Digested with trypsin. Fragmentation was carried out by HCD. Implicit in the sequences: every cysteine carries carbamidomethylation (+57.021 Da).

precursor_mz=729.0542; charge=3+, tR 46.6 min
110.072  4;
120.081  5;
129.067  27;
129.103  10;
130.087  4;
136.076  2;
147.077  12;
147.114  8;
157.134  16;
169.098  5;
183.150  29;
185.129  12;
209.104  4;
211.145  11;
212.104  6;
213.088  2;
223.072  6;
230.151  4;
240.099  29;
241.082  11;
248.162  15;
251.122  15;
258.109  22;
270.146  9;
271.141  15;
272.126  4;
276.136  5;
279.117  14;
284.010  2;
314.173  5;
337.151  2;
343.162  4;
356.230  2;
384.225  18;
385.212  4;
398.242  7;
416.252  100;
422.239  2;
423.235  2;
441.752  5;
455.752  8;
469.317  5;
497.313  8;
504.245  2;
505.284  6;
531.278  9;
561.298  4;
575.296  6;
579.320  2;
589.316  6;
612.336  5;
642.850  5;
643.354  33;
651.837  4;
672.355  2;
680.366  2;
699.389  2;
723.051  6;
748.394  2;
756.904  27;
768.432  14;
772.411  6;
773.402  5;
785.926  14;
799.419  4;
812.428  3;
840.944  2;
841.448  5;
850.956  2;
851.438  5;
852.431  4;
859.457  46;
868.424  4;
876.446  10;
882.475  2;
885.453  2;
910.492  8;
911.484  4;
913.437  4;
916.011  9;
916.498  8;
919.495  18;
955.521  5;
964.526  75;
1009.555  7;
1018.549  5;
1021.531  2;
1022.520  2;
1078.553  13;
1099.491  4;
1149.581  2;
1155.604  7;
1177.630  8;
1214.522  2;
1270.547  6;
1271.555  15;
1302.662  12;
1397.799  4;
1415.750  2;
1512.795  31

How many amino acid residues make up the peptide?
19 amino acid residues.

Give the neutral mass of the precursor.
Applying (m/z − 1.00728) × 3 yields 2184.141 Da.

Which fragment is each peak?
110.072 (imm H) | 120.081 (imm F) | 129.103 (y(1)-H2O) | 130.087 (y(1)-NH3) | 147.114 (y(1)) | 169.098 (int(PA)) | 183.150 (int(PI-CO)) | 209.104 (int(AH)) | 211.145 (int(PI)) | 213.088 (int(DP)) | 230.151 (y(2)-H2O) | 240.099 (b(2)-H2O) | 241.082 (b(2)-NH3) | 248.162 (y(2)) | 258.109 (b(2)) | 270.146 (int(PAT)) | 276.136 (int(FQ)) | 314.173 (y(6)-NH3(2+)) | 337.151 (b(3)-H2O) | 398.242 (y(4)-H2O) | 416.252 (y(4)) | 504.245 (int(FQID)) | 531.278 (y(5)) | 575.296 (b(10)-H2O(2+)) | 643.354 (y(17)(3+)) | 723.051 (prec-H2O(3+)) | 772.411 (y(7)) | 785.926 (y(14)(2+)) | 850.956 (y(15)-NH3(2+)) | 859.457 (y(15)(2+)) | 876.446 (b(15)-H2O(2+)) | 885.453 (b(15)(2+)) | 916.011 (y(16)(2+)) | 919.495 (y(8)) | 955.521 (y(17)-H2O(2+)) | 964.526 (y(17)(2+)) | 1018.549 (y(9)) | 1149.581 (b(10)-H2O) | 1155.604 (y(10))

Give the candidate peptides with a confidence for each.
EQPIFSTRAHVFQIDPATK 99%